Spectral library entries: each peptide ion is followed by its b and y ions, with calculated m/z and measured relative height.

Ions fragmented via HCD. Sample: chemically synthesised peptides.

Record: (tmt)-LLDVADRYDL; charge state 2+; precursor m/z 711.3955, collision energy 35
247.129 <100> y_2
343.254 <689> b_1
456.338 <240> b_2
506.803 <370> b_7^2
566.293 <390> y_4
571.365 <999> b_3
588.335 <100> b_8^2
645.848 <649> b_9^2
670.434 <280> b_4
741.471 <230> b_5
851.426 <609> y_7
856.498 <450> b_6
966.453 <150> y_8
1079.537 <240> y_9

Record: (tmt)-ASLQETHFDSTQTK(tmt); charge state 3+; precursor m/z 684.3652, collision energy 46
301.207 <460> b_1
376.276 <739> y_1
388.239 <999> b_2
477.323 <360> y_2
498.769 <50> b_7^2
501.323 <979> b_3
605.382 <130> y_3
629.382 <969> b_4
706.430 <70> y_4
758.425 <849> b_5
793.462 <110> y_5
859.472 <320> b_6
908.489 <130> y_6
1055.557 <70> y_7

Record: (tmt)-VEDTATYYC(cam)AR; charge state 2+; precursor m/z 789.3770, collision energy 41
175.119 <999> y_1
246.156 <80> y_2
329.239 <250> b_1
406.187 <60> y_3
458.281 <90> b_2
569.250 <70> y_4
573.308 <330> b_3
674.356 <170> b_4
732.313 <60> y_5
745.393 <190> b_5
833.361 <50> y_6
846.441 <210> b_6
904.398 <60> y_7
1005.446 <250> y_8
1009.504 <60> b_7
1120.473 <50> y_9
1249.515 <70> y_10
1403.635 <70> b_10

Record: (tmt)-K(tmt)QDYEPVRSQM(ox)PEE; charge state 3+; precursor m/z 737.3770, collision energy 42
148.060 <40> y_1
277.103 <30> y_2
294.218 <70> b_1^2
358.247 <60> b_2^2
374.156 <190> y_3
415.760 <999> b_3^2
497.292 <120> b_4^2
561.813 <410> b_5^2
587.428 <40> b_1
610.340 <150> b_6^2
659.874 <140> b_7^2
737.925 <30> b_8^2
781.441 <30> b_9^2
830.514 <80> b_3
845.470 <50> b_10^2
967.514 <20> b_12^2
993.577 <20> b_4
1122.620 <50> b_5

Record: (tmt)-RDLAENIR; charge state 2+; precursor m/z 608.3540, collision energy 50
175.119 <999> y_1
288.203 <100> y_2
343.213 <40> b_4^2
386.271 <140> b_1
402.246 <120> y_3
407.735 <90> b_5^2
464.756 <20> b_6^2
501.298 <90> b_2
531.289 <30> y_4
602.326 <70> y_5
614.382 <30> b_3
685.419 <70> b_4
715.410 <190> y_6
814.462 <100> b_5
830.437 <60> y_7
928.505 <80> b_6

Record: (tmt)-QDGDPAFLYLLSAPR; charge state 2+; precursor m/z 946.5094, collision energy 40
175.119 <160> y_1
272.172 <270> y_2
343.209 <100> y_3
358.229 <270> b_1
430.241 <150> y_4
473.256 <450> b_2
530.277 <110> b_3
543.325 <80> y_5
645.304 <999> b_4
656.409 <60> y_6
742.357 <30> b_5
813.394 <430> b_6
819.472 <80> y_7
960.462 <320> b_7
1073.547 <140> b_8
1079.625 <30> y_9
1150.662 <20> y_10
1236.610 <50> b_9
1247.715 <679> y_11
1349.694 <10> b_10
1419.763 <60> y_13
1534.790 <20> y_14

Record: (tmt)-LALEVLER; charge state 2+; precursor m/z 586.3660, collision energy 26
175.119 <999> y_1
304.162 <30> y_2
343.254 <420> b_1
414.291 <180> b_2
417.246 <20> y_3
516.314 <470> y_4
527.375 <110> b_3
656.418 <649> b_4
755.486 <500> b_5
758.441 <150> y_6
829.478 <460> y_7
868.570 <340> b_6
997.613 <649> b_7